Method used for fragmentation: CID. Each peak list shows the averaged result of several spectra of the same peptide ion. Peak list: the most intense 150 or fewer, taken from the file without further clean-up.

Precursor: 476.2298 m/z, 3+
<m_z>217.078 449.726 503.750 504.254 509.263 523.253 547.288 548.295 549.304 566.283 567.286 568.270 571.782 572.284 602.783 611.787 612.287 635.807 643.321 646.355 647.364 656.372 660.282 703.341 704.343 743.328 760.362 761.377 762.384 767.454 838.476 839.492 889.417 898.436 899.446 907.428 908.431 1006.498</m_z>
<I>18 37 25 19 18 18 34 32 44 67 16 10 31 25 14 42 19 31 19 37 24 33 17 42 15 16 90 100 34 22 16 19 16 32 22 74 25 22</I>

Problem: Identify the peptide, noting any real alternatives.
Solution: GFSEVFGHGFNTK, 0.99

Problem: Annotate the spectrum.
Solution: y4+ (509.263); y5+ (566.283); y6+ (703.341); y7+ (760.362); y8+ (907.428); y9+ (1006.498); y9++ (503.750); y10++ (568.270); y11++ (611.787); y7-NH3+ (743.328); y8-H2O+ (889.417); y11-H2O++ (602.783); int SE (217.078); y9++ M+1 (504.254); y5+ M+1 (567.286); y11++ M+1 (612.287); y6+ M+1 (704.343); y8+ M+1 (908.431)

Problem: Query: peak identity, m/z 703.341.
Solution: The peak at m/z 703.341 is the ion y6+, which here means the last 6 residues (HGFNTK), charge 1+.

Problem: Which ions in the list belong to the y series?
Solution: y4, y5, y6, y7, y8, y9, y10 and y11.